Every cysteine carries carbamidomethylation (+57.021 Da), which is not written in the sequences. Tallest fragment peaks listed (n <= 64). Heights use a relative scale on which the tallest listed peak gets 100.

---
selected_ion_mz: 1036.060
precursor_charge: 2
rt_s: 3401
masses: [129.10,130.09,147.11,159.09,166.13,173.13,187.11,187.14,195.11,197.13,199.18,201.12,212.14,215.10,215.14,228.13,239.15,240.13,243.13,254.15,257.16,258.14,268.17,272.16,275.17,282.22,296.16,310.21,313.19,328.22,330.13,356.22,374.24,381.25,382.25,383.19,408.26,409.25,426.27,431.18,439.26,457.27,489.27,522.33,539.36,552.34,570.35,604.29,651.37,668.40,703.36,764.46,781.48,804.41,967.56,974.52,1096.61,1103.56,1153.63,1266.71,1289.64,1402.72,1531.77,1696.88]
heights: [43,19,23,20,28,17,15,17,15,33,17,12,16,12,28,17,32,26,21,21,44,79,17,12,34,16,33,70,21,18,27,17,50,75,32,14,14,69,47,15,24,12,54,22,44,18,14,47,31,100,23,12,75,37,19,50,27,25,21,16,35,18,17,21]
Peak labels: 147.11 [y1+]; 275.17 [y2+]; 374.24 [y3+]; 489.27 [y4+]; 604.29 [y5+]; 703.36 [y6+]; 804.41 [y7+]; 974.52 [y9+]; 1103.56 [y10+]; 1289.64 [y11+]; 1402.72 [y12+]; 1531.77 [y13+]; 129.10 [y1-H2O+]; 130.09 [y1-NH3+]; 257.16 [y2-H2O+]; 258.14 [y2-NH3+]; 195.11 [b2-H2O+]; 296.16 [b3-H2O+]; 409.25 [b4-H2O+]; 522.33 [b5-H2O+]; 651.37 [b6-H2O+]; 764.46 [b7-H2O+]; 254.15 [internal GLT-H2O]; 272.16 [internal GLT]; 310.21 [internal LTL-H2O]; 328.22 [internal LTL]; 330.13 [internal VDD]; 356.22 [internal LIE]; 431.18 [internal TVDD]; 457.27 [internal TLIE]; 159.09 [imm. W]
Shortlist:
- [Acetyl]-GLTLIELWEGLTVDDVQK, probability 90%
Theoretical neutral mass: 2070.0885 Da
Observed mass: 2070.105 Da

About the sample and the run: Source species: Homo sapiens. Proteins were subjected to digestion with trypsin. Frag. method: HCD.